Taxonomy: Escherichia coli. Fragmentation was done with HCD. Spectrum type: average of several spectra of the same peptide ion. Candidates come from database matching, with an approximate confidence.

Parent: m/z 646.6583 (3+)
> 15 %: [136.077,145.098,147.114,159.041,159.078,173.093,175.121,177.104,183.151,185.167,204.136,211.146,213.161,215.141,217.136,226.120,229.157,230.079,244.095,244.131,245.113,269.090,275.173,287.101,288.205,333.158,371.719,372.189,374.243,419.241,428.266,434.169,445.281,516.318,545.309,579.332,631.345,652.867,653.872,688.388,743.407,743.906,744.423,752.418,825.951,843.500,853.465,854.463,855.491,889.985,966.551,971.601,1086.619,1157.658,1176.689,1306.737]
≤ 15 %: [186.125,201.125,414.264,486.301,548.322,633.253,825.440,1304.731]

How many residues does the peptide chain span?
Its length is 19 residues.

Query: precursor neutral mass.
1936.953 Da, found by subtracting 1.00728 from the m/z and multiplying the difference by 3.

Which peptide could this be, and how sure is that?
{"D[+43.9898]AGFQAFADKVLDAAVAGK": 0.99}

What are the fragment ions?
{"y1": 147.114, "internal VL-28": 185.167, "y2-18": 186.125, "y2": 204.136, "internal VL": 213.161, "internal DK": 244.131, "y3": 275.173, "internal GFQ": 333.158, "y4": 374.243, "y5": 445.281, "y10(2+)": 486.301, "y6": 516.318, "y12(2+)": 579.332, "y7": 631.345, "y13(2+)": 652.867, "y14(2+)": 688.388, "y15-18(2+)": 743.407, "y15-17(2+)": 743.906, "y8": 744.423, "y15(2+)": 752.418, "y16(2+)": 825.951, "y9": 843.500, "y17(2+)": 854.463, "y18(2+)": 889.985, "y10": 971.601, "y11": 1086.619, "y12": 1157.658, "y13": 1304.731}

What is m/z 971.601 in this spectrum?
The signal at m/z 971.601 is annotated y10: the last 10 residues (KVLDAAVAGK), charge 1+.